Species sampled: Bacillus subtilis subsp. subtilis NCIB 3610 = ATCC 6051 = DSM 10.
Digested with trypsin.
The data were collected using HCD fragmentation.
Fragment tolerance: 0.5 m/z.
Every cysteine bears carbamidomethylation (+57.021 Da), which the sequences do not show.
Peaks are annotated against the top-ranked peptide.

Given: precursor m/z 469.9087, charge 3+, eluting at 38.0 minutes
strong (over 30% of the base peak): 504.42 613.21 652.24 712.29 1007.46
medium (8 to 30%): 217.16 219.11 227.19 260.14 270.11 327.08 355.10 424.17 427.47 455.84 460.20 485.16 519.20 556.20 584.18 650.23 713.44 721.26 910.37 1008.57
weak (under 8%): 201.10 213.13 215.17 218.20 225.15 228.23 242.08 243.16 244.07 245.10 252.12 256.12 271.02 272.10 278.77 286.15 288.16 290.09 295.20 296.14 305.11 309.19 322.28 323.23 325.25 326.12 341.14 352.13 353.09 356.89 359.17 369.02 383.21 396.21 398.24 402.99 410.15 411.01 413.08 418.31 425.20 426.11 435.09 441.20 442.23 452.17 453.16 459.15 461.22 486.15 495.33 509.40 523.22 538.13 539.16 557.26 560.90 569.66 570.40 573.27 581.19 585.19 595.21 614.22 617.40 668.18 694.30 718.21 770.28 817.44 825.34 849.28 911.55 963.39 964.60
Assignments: y2 +FR (322.28), y3 +Y (485.16), y4 +V (584.18), y6 +GE (770.28), y7^2+ +T(-h2o) (427.47), y8 +G (910.37), y8^2+ (455.84), y9 +P (1007.46), y9^2+ (504.42), b3 +GVI (270.11), y2-17 (305.11), y3 isotope (486.15), y4 isotope (585.19), y8 isotope (911.55), y9 isotope (1008.57)
Putative peptide: GVIMPGT(-h2o)GEVYFR - 80%